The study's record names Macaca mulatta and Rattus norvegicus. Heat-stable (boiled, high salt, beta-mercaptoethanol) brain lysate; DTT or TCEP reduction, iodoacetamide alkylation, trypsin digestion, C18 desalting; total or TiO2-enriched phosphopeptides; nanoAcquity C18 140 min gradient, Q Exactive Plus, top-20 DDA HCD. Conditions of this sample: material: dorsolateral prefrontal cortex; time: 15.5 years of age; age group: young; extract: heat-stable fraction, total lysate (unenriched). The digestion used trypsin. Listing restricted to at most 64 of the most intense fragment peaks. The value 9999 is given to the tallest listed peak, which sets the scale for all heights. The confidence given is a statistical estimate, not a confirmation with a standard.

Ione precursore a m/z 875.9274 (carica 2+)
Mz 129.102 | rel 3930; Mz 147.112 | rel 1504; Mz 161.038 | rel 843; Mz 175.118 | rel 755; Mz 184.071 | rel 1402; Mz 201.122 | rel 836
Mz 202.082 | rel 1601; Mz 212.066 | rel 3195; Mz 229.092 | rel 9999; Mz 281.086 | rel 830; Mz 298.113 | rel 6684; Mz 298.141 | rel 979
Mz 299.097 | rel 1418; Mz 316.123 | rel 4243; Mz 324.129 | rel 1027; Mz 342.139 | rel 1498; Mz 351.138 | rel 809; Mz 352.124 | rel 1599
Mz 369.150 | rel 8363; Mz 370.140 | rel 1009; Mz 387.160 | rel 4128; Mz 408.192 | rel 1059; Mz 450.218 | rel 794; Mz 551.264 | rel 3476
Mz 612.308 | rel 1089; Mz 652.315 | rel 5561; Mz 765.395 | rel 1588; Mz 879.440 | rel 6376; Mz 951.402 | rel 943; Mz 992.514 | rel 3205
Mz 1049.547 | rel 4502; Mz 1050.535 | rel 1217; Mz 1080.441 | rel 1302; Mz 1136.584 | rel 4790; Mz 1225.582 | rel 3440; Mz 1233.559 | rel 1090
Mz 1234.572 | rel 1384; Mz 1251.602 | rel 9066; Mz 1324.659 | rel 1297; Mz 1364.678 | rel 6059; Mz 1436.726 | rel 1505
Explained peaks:
147.11: y1 +K
450.22: y4 +DTS
551.26: y5 +T
652.32: y6 +T
765.40: y7 +L
879.44: y8 +N
992.51: y9 +I
1049.55: y10 +G
1136.58: y11 +S
1251.60: y12 +D
1364.68: y13 +I
229.09: b2 +NN
316.12: b3 +S
387.16: b4 +A
129.10: y1-18
1234.57: y12-17
212.07: b2-17
298.11: b3-18
299.10: b3-17
369.15: b4-18
370.14: b4-17
184.07: internal NS-18
202.08: internal NS
Potential peptides: {"NNSAIDSGINLTTDTSK": 0.99}
Mass error: +1.2 ppm; Bond coverage: 13 of 16; Order not fixed by the main ion series: D14-S16